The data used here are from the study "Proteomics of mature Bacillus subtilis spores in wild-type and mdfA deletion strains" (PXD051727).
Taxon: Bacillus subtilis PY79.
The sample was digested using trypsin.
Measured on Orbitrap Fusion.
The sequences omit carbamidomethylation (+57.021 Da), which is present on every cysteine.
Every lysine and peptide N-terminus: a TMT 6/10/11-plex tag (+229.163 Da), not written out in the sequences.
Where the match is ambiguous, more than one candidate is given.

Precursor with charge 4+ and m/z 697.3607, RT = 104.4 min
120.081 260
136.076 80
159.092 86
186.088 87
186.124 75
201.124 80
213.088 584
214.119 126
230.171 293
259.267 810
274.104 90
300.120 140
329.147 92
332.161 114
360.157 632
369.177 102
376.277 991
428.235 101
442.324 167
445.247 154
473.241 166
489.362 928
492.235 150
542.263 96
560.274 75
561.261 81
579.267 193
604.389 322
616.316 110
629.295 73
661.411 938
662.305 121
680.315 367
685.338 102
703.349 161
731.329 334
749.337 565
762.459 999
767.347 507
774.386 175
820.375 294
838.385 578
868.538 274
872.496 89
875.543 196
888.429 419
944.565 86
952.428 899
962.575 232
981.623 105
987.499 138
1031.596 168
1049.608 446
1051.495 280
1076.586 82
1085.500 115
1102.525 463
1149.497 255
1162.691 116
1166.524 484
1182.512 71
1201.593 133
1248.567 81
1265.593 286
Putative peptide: M(ox)DSTSANVDVPDFLSSLTGDIK
Reliability: 0.99
Not ruled out: -
Formula: C114[13C]8H198N26[15N]2O43S
Calculated mass: 2785.4097 Da
Intensity explained: 83%
Cleavages seen: 18 of 21
Protein match: Glutamyl-tRNA(Gln) amidotransferase subunit A (gatA, O06491)
Residues: 236-257
Species: Bacillus subtilis
Measured neutral mass: 2785.414 Da
What each peak is: Imm-F = 120.081, internal AN = 186.088, internal NV-CO = 186.124, internal LS = 201.124, internal PD = 213.088, internal NV = 214.119, tag ion = 230.171, internal TGD = 274.104, internal NVD = 329.147, internal PDF = 360.157, y1 = 376.277, b2-CH4SO = 428.235, internal PDFL = 473.241, y2 = 489.362, b2 = 492.235, internal PDFLS = 560.274, b3-H2O = 561.261, b3 = 579.267, y3 = 604.389, b4-CH4SO = 616.316, y4 = 661.411, b4-H2O = 662.305, b4 = 680.315, b5-CH4SO = 703.349, b5-H2O = 749.337, y5 = 762.459, b5 = 767.347, b6-CH4SO = 774.386, b6-H2O = 820.375, b6 = 838.385, y6 = 875.543, b7-CH4SO = 888.429, y7-H2O = 944.565, b7 = 952.428, y7 = 962.575, b8-CH4SO = 987.499, y8-H2O = 1031.596, y8 = 1049.608, b8 = 1051.495, b9-CH4SO = 1102.525, b9-NH3 = 1149.497, y9 = 1162.691, b9 = 1166.524, b10-CH4SO = 1201.593, b10-NH3 = 1248.567, b10 = 1265.593